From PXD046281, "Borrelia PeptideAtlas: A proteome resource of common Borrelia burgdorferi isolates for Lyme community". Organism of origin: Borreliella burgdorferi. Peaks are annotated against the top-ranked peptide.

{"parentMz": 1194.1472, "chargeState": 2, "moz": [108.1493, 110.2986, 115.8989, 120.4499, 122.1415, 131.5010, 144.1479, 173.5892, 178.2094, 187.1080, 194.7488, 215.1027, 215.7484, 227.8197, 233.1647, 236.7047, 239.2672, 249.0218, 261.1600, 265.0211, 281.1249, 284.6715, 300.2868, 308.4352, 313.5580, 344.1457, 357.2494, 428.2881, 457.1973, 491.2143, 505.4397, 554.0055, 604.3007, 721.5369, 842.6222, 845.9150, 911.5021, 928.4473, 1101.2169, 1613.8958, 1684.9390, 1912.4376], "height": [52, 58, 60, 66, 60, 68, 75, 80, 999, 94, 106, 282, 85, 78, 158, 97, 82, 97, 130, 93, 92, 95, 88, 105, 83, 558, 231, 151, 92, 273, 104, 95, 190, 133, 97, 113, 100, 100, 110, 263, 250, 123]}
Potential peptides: unknown
Neutral mass: 2386.280 Da